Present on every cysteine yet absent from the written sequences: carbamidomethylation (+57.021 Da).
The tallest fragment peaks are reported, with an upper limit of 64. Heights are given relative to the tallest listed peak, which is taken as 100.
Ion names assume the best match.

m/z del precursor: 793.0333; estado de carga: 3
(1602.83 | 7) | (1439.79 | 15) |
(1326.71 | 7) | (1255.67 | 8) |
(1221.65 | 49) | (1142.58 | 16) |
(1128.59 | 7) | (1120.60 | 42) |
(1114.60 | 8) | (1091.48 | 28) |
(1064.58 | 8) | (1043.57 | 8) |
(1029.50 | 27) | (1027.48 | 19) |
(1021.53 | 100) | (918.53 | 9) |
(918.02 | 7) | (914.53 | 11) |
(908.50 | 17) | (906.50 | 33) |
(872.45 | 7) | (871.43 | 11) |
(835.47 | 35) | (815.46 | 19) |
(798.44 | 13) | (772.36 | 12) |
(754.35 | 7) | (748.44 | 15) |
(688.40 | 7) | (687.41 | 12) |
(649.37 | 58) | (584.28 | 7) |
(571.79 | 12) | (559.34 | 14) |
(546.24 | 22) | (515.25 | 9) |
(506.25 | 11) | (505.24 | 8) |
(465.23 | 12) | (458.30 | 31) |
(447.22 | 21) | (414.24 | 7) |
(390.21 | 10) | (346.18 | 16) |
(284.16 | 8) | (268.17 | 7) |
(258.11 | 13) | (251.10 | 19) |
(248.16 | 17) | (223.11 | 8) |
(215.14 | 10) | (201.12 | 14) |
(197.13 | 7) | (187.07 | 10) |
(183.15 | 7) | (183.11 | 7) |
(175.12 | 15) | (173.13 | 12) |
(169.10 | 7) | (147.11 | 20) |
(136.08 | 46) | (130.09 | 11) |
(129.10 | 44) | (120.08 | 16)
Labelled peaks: {"175.12": "y1 +R", "390.21": "y4 +GSA", "505.24": "y5 +D", "1091.48": "y10", "187.07": "b2 +GE", "258.11": "b3 +A", "1027.48": "y10-CH4SO"}
Best match: GEALTEETDVQLPDNM[+15.9949]IDGSAR
Match confidence: 0.90
Modifications: oxidation on M16
Chemical formula: C96H157N27O41S
Cleavages seen: 6 of 21
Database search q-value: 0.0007
Observed mass: 2376.078 Da
Order taken from the database: G1-E2, L4-L12, P13-I17, G19-A21
Apparently also in the isolation window: YSITVDASVPYTIR [z=2] - b2 251.10, b4 465.23, y5 649.37, y7 835.47, y8 906.50, y9 1021.53, y10 1120.60, y11 1221.65

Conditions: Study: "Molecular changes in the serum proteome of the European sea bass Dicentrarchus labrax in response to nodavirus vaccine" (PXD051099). The analysed material came from Dicentrarchus labrax. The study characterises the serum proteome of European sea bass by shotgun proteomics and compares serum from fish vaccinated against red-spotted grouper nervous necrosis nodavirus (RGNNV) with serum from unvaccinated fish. The sample: material: blood serum. Cleaved with trypsin. Data acquired on Orbitrap Exploris 480.